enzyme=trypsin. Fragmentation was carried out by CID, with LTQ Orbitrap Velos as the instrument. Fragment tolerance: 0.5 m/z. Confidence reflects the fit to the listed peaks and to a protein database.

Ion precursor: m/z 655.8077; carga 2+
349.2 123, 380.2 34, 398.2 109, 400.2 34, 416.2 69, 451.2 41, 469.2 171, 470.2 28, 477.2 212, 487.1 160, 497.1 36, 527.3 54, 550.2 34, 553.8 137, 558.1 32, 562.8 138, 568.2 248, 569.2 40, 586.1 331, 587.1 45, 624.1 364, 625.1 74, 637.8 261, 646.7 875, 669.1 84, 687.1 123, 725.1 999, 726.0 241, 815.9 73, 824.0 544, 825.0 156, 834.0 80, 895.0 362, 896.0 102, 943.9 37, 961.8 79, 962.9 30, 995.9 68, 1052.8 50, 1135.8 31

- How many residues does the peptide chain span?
  The peptide has 12 residues.

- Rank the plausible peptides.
  1. ADAGTAVTFQC(pam)R | 0.99

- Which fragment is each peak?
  [(725.1, "y5"), (646.7, "precursor-18^2"), (824.0, "y6"), (624.1, "y4"), (895.0, "y7"), (586.1, "b7"), (568.2, "b7-18"), (726.0, "y5 iso1"), (477.2, "y3"), (469.2, "b6-18"), (487.1, "b6"), (825.0, "y6 iso1"), (562.8, "y10^2"), (553.8, "y10-18^2"), (349.2, "y2"), (687.1, "b8"), (398.2, "b5-18"), (896.0, "y7 iso1"), (669.1, "b8-18"), (625.1, "y4 iso1"), (416.2, "b5"), (527.3, "y9^2"), (587.1, "b7 iso1"), (569.2, "b7-18 iso1"), (558.1, "a7"), (470.2, "b6-18 iso1")]